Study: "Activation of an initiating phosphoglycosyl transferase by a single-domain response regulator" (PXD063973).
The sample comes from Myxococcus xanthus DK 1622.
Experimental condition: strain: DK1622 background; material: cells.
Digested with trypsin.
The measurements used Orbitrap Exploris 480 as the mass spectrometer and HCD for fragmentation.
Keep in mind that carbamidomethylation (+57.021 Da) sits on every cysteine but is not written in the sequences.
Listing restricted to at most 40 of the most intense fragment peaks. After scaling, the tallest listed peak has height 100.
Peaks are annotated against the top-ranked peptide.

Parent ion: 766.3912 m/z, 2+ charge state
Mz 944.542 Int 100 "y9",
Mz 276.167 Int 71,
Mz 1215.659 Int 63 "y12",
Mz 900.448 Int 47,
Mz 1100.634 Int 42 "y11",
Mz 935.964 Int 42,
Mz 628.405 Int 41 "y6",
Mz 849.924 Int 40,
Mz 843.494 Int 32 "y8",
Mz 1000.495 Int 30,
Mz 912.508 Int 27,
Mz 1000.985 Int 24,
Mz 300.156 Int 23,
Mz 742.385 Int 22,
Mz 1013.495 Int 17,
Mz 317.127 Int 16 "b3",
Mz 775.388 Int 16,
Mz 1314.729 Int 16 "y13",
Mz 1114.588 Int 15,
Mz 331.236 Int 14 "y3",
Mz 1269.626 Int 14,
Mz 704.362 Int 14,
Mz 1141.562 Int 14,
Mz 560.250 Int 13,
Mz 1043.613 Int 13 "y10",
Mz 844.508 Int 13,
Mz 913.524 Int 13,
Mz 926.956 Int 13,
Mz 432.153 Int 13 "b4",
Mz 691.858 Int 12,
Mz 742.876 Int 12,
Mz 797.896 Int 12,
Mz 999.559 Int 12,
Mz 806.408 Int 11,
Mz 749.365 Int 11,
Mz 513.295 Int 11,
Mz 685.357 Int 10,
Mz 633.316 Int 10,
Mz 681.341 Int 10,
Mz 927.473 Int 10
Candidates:
1. GCVDGVTTNPSLLAK - very high
PTMs: only the fixed ones; Formula: C64H110N18O23S; Monoisotopic mass: 1530.7712 Da; Precursor error: -2.2 ppm; Protein match: Probable transaldolase (tal, Q1CZW4); Protein positions: 20-34; Organism: Myxococcus xanthus; Precursor neutral mass: 1530.768 Da